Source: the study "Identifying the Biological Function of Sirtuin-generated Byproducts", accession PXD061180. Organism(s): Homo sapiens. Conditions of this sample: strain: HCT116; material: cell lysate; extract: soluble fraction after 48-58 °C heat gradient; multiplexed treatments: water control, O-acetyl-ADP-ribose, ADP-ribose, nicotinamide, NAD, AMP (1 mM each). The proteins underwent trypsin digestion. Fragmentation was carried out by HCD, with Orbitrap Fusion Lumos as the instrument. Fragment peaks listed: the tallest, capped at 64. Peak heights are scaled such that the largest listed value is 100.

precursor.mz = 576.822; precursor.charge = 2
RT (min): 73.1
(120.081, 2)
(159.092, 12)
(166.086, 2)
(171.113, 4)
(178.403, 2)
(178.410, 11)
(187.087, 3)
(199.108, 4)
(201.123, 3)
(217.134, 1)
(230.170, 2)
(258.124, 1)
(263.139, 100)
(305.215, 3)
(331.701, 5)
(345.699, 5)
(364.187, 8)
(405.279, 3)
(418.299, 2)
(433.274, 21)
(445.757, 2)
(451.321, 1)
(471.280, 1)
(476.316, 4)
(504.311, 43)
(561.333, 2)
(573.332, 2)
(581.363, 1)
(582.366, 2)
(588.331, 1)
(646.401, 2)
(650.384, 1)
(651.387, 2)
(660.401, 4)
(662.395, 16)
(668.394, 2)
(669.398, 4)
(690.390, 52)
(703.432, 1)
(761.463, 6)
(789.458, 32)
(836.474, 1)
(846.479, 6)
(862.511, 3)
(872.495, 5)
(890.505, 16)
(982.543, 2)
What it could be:
1) [+304.2071]-QAWVTPF	confident
Modified residues: a TMTpro tag on the N-terminus | Molecular formula: C50[13C]7H82N10[15N]2O13 | Monoisotopic mass: 1151.6300 Da | Share of listed intensity explained: 83% | Bonds covered: 6 of 6 | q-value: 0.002 | Organism: Homo sapiens | Residues whose order the peaks leave open: none
Labelled peaks: y2 263.139 | b3 690.390 | b2 504.311 | b4 789.458 | b1 433.274 | a3 662.395 | b5 890.505 | immonium W 159.092 | y3 364.187 | a4 761.463 | b5-H2O 872.495 | a2 476.316 | int(TP) 199.108 | int(TP-CO) 171.113 | int(VT) 201.123 | a1 405.279 | a5 862.511 | whole tag 305.215 | y1 166.086 | immonium F 120.081 | int(AW) 258.124